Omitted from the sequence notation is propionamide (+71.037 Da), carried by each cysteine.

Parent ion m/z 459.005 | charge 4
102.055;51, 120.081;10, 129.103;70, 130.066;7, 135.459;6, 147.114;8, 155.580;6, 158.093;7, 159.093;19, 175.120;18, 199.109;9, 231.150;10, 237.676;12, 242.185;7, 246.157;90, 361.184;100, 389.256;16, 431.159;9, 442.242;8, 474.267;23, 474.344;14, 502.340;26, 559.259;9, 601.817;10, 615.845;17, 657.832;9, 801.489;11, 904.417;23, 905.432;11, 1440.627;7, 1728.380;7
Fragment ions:
y1: 175.12
y2: 246.16
y3: 361.18
y4: 474.27
y7: 904.42
y10++: 601.82
b2: 242.19
b3: 389.26
b4: 502.34
b7: 801.49
b10++: 615.85
y1-NH3: 158.09
a4: 474.34
WDE internal: 431.16
immonium E: 102.06
immonium F: 120.08
immonium W: 159.09
Top candidate: KIFIEGLKWDEIDAR, 99%
Mods: none | Molecular formula: C85H133N21O24 | Bonds covered: 11 of 14 | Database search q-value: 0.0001 | Neutral mass: 1831.991 Da

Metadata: The material is from Desulfofundulus sp. TPOSR. Cell pellets sonicated in Tris-HCl, reduced (DTT), denatured (urea), alkylated (acrylamide), protein aggregation capture on magnetic beads, trypsin digestion, C8 cleanup; nanoLC C18 50 min gradient, Orbitrap Exploris 480 MS/MS, label-free quantification. Conditions of this sample: strain: TPOSR (DSM 110707); genome: GCF_011393055.1; material: cells; treatment: lactate (20 mM) as electron donor; time: mid-exponential phase. Enzyme used for proteolysis: trypsin. Fragment spectra were generated by HCD and measured on Orbitrap Exploris 480.